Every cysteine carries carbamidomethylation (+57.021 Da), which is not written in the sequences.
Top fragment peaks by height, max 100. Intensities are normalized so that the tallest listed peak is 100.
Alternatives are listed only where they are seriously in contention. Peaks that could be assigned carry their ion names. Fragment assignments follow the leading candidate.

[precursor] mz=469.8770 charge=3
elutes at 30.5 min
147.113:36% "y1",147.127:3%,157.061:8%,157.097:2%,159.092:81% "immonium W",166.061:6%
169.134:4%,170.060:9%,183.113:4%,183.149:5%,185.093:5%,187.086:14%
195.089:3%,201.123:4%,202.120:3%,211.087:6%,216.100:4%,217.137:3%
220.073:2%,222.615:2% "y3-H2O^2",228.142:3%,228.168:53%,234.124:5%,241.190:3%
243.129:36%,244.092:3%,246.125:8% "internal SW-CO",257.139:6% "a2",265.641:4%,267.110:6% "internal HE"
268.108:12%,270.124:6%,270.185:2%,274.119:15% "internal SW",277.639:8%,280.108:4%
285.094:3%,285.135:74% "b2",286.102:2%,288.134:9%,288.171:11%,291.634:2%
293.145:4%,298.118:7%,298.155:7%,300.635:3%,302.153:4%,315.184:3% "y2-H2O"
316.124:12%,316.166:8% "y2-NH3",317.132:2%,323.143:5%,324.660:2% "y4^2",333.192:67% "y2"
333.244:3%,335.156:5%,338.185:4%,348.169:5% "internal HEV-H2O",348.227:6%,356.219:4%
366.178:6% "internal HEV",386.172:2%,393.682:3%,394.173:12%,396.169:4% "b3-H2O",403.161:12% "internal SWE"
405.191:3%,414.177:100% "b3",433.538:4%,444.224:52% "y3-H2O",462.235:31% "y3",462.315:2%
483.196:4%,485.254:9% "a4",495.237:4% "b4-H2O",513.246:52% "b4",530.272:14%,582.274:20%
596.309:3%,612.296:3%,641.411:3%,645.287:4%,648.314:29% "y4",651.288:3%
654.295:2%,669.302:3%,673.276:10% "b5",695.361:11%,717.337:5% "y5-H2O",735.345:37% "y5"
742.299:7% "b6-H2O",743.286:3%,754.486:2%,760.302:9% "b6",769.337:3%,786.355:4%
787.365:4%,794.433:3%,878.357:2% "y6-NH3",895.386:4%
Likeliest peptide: FHEVCSWEWK
Assignment confidence: 99%
Modified residues: only the fixed ones | Calculated monoisotopic mass: 1406.6078 Da | Explained intensity: 61% | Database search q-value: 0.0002 | Protein: Jacalin-type lectin domain-containing protein (A0A3Q2GSZ5) | Residues: 257-266 | Protein's organism: Equus caballus

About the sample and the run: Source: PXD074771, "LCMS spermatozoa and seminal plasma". The sample was obtained from Equus caballus. The sample: material: seminal plasma. Proteins were subjected to digestion with trypsin. Instrument: Q Exactive HF; fragmentation: HCD.